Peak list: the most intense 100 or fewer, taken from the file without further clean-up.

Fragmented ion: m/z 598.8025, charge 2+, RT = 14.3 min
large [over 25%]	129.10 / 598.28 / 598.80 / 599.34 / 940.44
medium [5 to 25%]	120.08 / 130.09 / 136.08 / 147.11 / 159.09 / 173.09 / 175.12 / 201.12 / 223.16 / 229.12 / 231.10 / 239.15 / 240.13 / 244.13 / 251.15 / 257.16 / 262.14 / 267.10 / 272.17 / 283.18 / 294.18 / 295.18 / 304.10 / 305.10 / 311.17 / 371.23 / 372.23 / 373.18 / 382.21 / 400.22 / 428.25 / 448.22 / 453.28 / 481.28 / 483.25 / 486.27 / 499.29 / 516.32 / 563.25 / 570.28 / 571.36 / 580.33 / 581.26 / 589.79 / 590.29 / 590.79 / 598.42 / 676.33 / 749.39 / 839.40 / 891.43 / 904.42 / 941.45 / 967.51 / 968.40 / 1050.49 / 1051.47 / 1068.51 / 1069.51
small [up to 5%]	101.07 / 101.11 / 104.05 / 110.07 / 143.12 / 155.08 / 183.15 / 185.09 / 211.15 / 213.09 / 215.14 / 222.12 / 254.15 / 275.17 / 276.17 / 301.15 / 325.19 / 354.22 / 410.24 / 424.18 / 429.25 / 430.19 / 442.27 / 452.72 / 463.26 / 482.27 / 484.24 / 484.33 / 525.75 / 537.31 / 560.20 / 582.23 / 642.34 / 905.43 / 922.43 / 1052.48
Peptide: KQTYIDWDK - 99%
Modifications: none
Chemical formula: C55H81N13O17
Calculated mass: 1195.5873 Da
Error: +2.6 ppm
Cleavages seen: 8 of 8
Precursor neutral mass: 1195.590 Da
Identified fragments: 129.10 [y1-H2O] | 598.80 [parent++] | 940.44 [y7] | 147.11 [y1] | 1068.51 [y8] | 1051.47 [y8-NH3] | 590.29 [parent-NH3++] | 448.22 [y3] | 563.25 [y4] | 1050.49 [b8] | 941.45 [y7 isotope] | 136.08 [immonium Y] | 749.39 [b6] | 839.40 [y6] | 676.33 [y5] | 240.13 [b2-NH3] | 262.14 [y2] | 1069.51 [y8 isotope] | 130.09 [y1-NH3] | 159.09 [immonium W] | 244.13 [y2-H2O] | 589.79 [parent-H2O++] | 239.15 [b2-H2O] | 590.79 [parent-NH3++ isotope] | 257.16 [b2] | 922.43 [y7-H2O] | 1052.48 [y8-NH3 isotope] | 101.07 [immonium Q] | 525.75 [b8++] | 101.11 [a1]

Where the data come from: Protease: trypsin. The instrument in this experiment was Orbitrap Exploris 480; ions were fragmented by HCD.